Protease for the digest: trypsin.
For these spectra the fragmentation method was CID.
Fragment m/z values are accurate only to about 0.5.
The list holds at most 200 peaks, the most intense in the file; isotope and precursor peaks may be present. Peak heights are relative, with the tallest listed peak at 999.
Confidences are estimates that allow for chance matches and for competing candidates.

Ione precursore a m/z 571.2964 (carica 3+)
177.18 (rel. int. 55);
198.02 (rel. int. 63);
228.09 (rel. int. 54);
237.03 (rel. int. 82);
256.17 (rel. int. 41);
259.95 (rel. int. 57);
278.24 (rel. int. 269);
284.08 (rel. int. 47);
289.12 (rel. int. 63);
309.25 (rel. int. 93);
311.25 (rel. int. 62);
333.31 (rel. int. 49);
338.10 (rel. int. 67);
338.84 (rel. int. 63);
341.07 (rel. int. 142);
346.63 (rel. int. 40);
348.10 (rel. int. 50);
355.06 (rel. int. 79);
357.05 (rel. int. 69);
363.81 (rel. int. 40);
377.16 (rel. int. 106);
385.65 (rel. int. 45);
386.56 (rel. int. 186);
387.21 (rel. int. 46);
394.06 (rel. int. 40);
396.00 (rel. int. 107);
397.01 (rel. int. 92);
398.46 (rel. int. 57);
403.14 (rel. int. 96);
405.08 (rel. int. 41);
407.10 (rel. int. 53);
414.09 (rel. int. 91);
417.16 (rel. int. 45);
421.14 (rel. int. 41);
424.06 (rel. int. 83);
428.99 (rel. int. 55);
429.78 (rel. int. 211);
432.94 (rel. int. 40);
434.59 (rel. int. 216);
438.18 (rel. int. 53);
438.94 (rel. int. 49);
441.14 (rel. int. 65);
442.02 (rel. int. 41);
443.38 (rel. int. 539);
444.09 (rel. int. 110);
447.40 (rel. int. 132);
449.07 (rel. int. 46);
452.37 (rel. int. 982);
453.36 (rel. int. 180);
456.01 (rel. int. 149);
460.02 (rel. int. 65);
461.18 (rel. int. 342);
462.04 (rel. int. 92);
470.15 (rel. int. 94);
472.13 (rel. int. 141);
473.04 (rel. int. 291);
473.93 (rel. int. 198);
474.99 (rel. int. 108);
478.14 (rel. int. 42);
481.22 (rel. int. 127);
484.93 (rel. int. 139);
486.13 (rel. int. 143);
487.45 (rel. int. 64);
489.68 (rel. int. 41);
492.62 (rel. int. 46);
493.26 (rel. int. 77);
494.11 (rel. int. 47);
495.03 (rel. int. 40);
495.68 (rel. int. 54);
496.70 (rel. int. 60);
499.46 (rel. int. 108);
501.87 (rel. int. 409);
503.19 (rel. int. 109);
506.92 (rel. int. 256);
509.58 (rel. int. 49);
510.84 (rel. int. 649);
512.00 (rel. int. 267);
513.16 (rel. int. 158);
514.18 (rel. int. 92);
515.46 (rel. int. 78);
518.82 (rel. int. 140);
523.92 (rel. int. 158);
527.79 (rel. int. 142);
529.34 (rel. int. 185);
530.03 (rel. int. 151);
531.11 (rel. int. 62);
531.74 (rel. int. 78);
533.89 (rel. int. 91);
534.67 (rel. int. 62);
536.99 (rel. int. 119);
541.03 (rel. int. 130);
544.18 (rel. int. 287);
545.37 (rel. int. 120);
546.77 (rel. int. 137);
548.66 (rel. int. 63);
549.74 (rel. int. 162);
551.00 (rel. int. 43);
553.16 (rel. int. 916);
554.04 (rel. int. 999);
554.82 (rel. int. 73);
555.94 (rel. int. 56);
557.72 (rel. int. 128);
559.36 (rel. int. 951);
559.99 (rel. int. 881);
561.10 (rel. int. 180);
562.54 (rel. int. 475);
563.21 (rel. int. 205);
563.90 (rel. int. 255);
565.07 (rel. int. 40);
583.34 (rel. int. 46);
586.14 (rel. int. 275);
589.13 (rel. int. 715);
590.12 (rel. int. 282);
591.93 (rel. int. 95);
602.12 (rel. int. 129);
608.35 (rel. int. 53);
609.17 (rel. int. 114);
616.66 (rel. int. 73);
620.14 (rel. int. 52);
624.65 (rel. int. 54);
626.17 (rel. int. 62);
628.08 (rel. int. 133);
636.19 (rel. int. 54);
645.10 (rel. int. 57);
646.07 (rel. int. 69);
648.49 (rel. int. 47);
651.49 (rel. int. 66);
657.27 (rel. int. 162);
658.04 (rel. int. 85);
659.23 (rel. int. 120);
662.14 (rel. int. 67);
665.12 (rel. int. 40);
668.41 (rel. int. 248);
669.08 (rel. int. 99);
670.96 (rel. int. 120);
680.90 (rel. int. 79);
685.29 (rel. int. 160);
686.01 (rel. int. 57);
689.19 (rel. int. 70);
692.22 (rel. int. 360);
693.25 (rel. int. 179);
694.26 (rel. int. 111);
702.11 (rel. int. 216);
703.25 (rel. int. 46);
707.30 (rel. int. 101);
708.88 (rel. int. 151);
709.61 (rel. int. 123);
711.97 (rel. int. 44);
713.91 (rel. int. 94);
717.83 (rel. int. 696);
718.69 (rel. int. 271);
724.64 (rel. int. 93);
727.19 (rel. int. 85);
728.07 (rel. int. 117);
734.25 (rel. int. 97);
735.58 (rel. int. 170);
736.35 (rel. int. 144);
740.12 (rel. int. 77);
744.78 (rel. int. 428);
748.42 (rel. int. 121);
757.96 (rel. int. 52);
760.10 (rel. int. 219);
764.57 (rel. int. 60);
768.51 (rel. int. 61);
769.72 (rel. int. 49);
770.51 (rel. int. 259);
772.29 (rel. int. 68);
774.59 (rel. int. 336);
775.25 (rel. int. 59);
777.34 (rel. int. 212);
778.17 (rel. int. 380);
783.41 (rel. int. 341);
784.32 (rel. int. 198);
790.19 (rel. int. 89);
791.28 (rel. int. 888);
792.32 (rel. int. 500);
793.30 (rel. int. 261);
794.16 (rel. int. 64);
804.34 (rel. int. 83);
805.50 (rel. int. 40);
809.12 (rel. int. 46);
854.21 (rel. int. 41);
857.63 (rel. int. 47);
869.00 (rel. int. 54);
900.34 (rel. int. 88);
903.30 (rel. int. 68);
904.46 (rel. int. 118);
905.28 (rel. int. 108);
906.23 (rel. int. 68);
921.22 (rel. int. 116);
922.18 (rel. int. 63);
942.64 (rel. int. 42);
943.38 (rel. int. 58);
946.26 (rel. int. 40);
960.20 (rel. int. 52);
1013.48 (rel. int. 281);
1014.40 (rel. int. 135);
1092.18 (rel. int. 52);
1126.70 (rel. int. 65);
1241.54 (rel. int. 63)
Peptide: SATGFGVSTLVEWVMK, 99%
Mods: none
Calculated monoisotopic mass: 1710.8651 Da
Precursor mass error: +1.3 ppm
Backbone bonds with an ion: 11 of 15
Observed mass: 1710.867 Da
Residues whose order the peaks leave open: S1-A2, G4-V7
Matched peaks: y2 278.24; y3 377.16; y4 563.21; y5 692.22; y6 791.28; y7 904.46; y9++ 546.77; y13++ 727.19; y14++ 777.34; b8 707.30; b10++ 461.18; b11++ 510.84; b13++ 668.41; b14++ 717.83; b15++ 783.41; b10-H2O++ 452.37; b11-H2O++ 501.87; b15-H2O++ 774.59; b6-H2O or y8++ 503.19; y5 iso1 693.25; y6 iso1 792.32